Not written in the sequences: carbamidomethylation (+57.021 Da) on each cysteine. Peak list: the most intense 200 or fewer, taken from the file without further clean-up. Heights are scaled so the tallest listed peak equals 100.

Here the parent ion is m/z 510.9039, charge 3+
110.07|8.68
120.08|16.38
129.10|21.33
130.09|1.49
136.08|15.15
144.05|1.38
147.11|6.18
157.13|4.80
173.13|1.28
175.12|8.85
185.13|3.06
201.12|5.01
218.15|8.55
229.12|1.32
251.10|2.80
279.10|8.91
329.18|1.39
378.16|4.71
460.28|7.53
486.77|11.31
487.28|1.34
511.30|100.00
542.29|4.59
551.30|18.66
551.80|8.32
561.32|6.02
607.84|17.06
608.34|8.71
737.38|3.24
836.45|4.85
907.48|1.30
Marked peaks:
147.11 y1 +K
218.15 y2 +A
460.28 y4 +LE
561.32 y5 +T
279.10 b2 +YD
378.16 b3 +V
129.10 y1-H2O
130.09 y1-NH3
201.12 y2-NH3
329.18 y3-H2O
251.10 a2
120.08 imm(F)
136.08 imm(Y)
Possible sequences:
  YDVFDSNETLEAK: 99%
Mods: none; Monoisotopic mass: 1529.6886 Da; Mass error: +0.8 ppm; Share of listed intensity explained: 34%; Bonds covered: 6 of 12; Observed mass: 1529.690 Da; Order not fixed by the main ion series: Y1-D2, F4-E8, L10-E11

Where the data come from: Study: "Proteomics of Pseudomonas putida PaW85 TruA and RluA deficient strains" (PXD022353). Taxon: Pseudomonas putida KT2440. Cleaved with trypsin. Mass spectrometer: LTQ Orbitrap XL.